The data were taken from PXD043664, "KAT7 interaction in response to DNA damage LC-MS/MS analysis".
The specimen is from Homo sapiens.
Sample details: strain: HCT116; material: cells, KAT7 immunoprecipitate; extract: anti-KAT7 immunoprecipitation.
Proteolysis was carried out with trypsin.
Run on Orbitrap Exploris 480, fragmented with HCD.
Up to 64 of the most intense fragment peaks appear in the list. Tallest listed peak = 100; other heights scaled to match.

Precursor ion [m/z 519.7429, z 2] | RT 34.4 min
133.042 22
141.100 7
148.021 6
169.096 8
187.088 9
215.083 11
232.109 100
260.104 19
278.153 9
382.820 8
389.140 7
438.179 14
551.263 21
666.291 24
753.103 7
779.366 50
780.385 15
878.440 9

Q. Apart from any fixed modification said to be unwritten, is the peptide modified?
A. Reportable modification: yes; carbamidomethylation on C1 and carbamidomethylation on C6.

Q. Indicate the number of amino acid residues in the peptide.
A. Peptide length = 8 residues.

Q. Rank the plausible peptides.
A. C[Carbamidomethyl]VIDIC[Carbamidomethyl]MK
Confidence: 99%

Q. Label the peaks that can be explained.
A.
| m/z | ion |
|---|---|
| 232.109 | a2 |
| 779.366 | y6 |
| 666.291 | y5 |
| 133.042 | a1 |
| 551.263 | y4 |
| 260.104 | b2 |
| 438.179 | y3 |
| 878.440 | y7 |
| 278.153 | y2 |